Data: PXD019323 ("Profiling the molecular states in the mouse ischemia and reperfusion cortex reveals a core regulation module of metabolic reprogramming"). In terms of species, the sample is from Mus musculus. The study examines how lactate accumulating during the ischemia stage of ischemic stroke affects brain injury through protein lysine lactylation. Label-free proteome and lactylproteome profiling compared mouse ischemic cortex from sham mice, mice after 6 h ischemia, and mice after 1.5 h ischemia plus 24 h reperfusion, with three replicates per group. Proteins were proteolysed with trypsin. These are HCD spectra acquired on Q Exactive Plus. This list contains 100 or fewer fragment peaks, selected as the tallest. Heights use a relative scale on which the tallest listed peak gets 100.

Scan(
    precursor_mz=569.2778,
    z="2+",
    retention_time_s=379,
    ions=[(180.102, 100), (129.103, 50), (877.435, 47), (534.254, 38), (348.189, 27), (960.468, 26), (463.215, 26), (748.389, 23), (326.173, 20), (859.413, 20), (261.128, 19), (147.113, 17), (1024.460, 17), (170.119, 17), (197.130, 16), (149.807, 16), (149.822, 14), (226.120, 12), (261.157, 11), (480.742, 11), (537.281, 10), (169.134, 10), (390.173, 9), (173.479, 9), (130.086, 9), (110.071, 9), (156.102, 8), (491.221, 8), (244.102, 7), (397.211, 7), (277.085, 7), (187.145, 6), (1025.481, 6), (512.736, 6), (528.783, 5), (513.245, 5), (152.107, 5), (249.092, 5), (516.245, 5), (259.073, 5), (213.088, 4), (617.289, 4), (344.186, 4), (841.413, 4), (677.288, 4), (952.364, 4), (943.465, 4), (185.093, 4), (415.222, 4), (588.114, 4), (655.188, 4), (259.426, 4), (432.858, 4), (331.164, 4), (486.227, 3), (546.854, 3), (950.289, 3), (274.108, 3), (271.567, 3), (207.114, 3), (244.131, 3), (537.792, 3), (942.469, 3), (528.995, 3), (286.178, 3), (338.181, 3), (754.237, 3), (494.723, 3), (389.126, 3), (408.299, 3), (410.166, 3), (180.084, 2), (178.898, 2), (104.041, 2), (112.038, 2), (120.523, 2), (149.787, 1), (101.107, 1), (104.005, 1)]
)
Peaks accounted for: y1 147.113; y2 261.157; y3 348.189; y4 463.215; y5 534.254; y6 748.389; y7 877.435; y8 1024.460; y8++ 512.736; b2 261.128; b3 390.173; y1-H2O 129.103; y1-NH3 130.086; y2-NH3 244.131; y3-NH3 331.164; y5-H2O 516.245; y7-H2O 859.413; y8-CH4SO 960.468; b2-CH4SO 197.130; b3-CH4SO 326.173; precursor-CH4SO++ 537.281; internal EK(+86.04)A-H2O 397.211; internal EK(+86.04)A 415.222; internal M(+15.99)EK(+86.04) 491.221; imm(K) 101.107
Potential peptides: {"IM(+15.99)EK(+86.04)ADSNK": "good, 90%"}
Elemental formula: C46H80N12O19S
Precursor error: +2.4 ppm
Explained intensity: 54%
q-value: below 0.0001
Source protein: Synaptosomal-associated protein 25 (Snap25, P60879)
Taxon: Mus musculus
Neutral mass: 1136.541 Da
Order not fixed by the main ion series: none